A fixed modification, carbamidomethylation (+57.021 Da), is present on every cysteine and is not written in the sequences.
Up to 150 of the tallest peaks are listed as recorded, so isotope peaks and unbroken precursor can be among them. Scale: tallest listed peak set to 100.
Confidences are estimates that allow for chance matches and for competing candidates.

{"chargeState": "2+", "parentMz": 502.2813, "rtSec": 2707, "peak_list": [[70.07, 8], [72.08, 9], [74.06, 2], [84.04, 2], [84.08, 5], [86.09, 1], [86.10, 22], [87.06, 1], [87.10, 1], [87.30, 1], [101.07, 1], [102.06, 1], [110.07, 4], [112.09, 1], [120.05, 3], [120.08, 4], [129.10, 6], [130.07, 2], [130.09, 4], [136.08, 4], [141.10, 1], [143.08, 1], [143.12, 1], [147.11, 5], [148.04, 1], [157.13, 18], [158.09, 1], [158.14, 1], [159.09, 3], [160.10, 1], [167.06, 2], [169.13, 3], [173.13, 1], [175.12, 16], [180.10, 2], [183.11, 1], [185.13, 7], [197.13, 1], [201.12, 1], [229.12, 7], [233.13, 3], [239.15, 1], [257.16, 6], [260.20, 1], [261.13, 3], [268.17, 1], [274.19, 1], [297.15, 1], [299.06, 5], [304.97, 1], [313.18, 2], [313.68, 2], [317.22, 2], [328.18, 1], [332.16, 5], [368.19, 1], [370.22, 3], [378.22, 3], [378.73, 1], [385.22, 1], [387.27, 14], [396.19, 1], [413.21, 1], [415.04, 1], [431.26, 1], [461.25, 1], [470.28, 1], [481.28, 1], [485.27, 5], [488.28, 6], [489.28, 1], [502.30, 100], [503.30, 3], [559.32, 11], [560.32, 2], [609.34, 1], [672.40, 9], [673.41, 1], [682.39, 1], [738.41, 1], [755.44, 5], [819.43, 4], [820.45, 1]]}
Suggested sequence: ALM[Oxidation]LAGNGLK
ID confidence: 90%
Runners-up: none found
Elemental formula: C43H78N12O13S
Calculated monoisotopic mass: 1002.5532 Da
Error: -5.1 ppm
Intensity explained: 32%
Protein: Uncharacterized protein (DPMN_001921, A0A9D4RQR9)
Residues: 133-142
Taxon: Dreissena polymorpha
Assigned peaks:
K-NH3 immonium: 84.08
L/I immonium: 86.10
N immonium: 87.06
L/I immonium isotope: 87.10
y1-H2O: 129.10
y1-NH3: 130.09
y1: 147.11
a2: 157.13
a2 isotope: 158.14
b2: 185.13
y2: 260.20
b3-CH4SO: 268.17
y3: 317.22
b3: 332.16
y4: 431.26
y5: 488.28
y6: 559.32
y6 isotope: 560.32
y7: 672.40
y7 isotope: 673.41
y8-CH4SO: 755.44
y8: 819.43

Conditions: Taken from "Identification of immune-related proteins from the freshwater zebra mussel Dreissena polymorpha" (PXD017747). Organism of origin: Dreissena polymorpha. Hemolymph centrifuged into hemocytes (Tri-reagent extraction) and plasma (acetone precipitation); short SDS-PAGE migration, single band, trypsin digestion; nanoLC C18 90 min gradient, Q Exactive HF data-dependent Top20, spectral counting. Protease for the digest: trypsin. Instrument | Q Exactive HF.